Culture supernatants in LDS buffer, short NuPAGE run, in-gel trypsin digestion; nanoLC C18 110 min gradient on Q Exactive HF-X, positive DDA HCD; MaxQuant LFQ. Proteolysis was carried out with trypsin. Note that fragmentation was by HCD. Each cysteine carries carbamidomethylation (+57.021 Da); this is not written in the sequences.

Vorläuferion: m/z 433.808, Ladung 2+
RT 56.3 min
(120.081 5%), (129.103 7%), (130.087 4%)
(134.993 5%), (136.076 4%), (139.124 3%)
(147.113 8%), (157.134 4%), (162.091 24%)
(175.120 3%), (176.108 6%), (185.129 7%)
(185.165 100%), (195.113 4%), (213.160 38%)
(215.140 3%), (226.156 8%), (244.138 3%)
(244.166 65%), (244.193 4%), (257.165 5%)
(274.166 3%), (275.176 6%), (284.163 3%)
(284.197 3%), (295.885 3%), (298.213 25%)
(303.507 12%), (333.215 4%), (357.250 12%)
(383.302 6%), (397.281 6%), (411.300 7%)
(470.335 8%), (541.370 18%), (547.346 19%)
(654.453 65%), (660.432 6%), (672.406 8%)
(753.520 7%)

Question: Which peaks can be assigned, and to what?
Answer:
147.11: y1
244.17: y2
357.25: y3
470.34: y4
541.37: y5
654.45: y6
753.52: y7
213.16: b2
397.28: b4
129.10: y1-H2O
130.09: y1-NH3
226.16: y2-H2O
185.17: a2
157.13: int. LA-CO
185.13: int. LA
284.20: int. VLA
298.21: int. LAL

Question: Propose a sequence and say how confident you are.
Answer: LVLALLPK
Confidence: 0.99

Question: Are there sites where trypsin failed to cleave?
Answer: Zero.

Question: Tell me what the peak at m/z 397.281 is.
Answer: You are looking at b4 at m/z 397.281, which corresponds to the first 4 residues (LVLA), charge 1+.